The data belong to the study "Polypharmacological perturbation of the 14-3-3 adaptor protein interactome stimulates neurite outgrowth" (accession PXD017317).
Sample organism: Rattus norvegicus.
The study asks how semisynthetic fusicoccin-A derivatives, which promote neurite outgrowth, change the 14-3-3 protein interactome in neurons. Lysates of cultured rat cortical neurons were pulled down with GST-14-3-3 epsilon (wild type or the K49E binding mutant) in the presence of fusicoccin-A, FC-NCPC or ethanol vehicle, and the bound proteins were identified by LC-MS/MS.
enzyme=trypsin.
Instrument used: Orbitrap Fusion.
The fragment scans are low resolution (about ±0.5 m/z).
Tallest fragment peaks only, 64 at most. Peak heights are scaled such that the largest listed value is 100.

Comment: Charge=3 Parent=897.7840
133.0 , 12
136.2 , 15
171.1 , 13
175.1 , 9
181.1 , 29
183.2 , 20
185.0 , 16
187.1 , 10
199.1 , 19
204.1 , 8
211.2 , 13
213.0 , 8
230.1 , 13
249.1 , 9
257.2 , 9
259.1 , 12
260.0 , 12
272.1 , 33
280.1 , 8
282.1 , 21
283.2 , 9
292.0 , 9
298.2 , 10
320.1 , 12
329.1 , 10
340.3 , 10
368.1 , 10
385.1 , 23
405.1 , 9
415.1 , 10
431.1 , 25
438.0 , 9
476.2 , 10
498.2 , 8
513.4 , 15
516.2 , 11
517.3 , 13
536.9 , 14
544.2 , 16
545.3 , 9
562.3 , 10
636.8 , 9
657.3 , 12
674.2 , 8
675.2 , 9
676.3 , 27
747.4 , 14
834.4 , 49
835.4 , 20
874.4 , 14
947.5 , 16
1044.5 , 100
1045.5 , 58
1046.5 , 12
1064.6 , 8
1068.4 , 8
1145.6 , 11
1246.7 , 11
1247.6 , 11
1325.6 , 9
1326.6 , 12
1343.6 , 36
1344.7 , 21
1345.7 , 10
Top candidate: EFGDLLVDNMDVPTTPLSAYQIPR
How sure: 0.99
Elemental formula: C120H187N29O39S | Theoretical neutral mass: 2690.3262 Da | Source protein: GRB2-associated-binding protein 2 (Gab2, Q9EQH1) | Measured neutral mass: 2690.330 Da
Marked peaks: 175.1 (y1); 249.1 (a2); 257.2 (y4 2+); 259.1 (b2-H2O); 272.1 (y2); 368.1 (y3-NH3); 385.1 (y3); 431.1 (b4-H2O); 544.2 (b5-H2O); 562.3 (b5); 657.3 (b6-H2O); 675.2 (b6); 676.3 (y5); 747.4 (y6); 834.4 (y7); 835.4 (y7 iso1); 947.5 (y8); 1044.5 (y9); 1045.5 (y9 iso1); 1145.6 (y10); 1246.7 (y11); 1326.6 (y12-NH3); 1343.6 (y12); 1344.7 (y12 iso1)